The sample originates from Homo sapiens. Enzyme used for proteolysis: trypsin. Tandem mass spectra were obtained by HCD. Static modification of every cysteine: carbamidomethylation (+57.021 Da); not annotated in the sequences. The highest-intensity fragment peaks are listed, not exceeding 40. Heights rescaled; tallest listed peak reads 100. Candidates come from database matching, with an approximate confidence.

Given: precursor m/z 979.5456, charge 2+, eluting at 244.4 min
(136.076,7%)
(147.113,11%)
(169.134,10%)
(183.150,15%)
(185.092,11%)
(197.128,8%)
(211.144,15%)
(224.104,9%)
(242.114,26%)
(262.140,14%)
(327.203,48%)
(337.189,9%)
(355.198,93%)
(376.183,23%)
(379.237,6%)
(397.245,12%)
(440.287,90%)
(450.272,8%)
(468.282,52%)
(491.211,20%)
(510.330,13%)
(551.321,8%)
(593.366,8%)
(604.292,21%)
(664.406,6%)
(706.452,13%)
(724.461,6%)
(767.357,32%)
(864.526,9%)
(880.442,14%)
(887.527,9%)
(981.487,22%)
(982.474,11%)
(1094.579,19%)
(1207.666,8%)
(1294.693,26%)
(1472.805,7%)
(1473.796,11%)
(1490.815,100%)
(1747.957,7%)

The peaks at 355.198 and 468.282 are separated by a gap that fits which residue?
It works out to 113.084, which fits leucine or isoleucine (L/I) (residue mass 113.084).

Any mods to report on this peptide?
Yes (deamidation on N17).

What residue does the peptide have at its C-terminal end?
The residue is lysine (K).

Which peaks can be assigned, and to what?
* 147.11 = y1
* 262.14 = y2
* 376.18 = y3
* 491.21 = y4
* 604.29 = y5
* 767.36 = y6
* 880.44 = y7
* 981.49 = y8
* 1094.58 = y9
* 1207.67 = y10
* 1294.69 = y11
* 1490.82 = y13
* 1747.96 = y16
* 211.14 = b2
* 355.20 = b4
* 468.28 = b5
* 664.41 = b7
* 864.53 = b9
* 1472.81 = y13-H2O
* 1473.80 = y13-NH3
* 337.19 = b4-H2O
* 450.27 = b5-H2O
* 183.15 = a2
* 327.20 = a4
* 440.29 = a5
* 169.13 = internal-PV-CO
* 185.09 = internal-PS
* 197.13 = internal-PV
* 224.10 = internal-PSG-H2O
* 242.11 = internal-PSG
* 397.25 = internal-LPVS
* 510.33 = internal-PVSLL
* 551.32 = internal-PSGLPV
* 136.08 = Imm-Y

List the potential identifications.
{"LPSGLPVSLLTLYLDNN[+0.9840]K": "95%"}

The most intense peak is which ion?
The peak at m/z 1490.815 belongs to y13, i.e. the last 13 residues (PVSLLTLYLDNNK), charge 1+.

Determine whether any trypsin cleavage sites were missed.
Count: 0.

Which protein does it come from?
Lumican (LUM, P51884), residues 199 to 216.